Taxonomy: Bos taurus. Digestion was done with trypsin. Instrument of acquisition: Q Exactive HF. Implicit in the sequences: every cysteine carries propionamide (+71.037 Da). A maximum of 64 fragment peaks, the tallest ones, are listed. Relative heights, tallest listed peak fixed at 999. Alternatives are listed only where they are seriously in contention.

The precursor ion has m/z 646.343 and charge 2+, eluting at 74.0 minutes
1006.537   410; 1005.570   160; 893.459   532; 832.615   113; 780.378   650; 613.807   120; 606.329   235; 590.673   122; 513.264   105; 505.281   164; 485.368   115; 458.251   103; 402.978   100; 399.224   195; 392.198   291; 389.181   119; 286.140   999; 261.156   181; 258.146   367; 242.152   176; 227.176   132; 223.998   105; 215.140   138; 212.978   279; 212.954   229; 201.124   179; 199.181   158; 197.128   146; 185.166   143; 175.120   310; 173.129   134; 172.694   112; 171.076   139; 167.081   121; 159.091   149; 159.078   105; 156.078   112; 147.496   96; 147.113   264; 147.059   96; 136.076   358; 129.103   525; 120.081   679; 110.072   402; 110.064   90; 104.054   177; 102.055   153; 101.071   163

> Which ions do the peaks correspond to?
104.054  Imm-M
129.103  y1-H2O
147.113  y1
197.128  int. TL-H2O
199.181  int. II-CO
215.140  int. TL
227.176  int. II
258.146  a3
261.156  y2
286.140  b3
392.198  y3
399.224  b4
505.281  y4
606.329  y5
780.378  y6
893.459  y7
1006.537  y8

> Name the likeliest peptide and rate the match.
DGIILCTLMNK
Certainty: almost certain, 99%
Other possibilities: n/a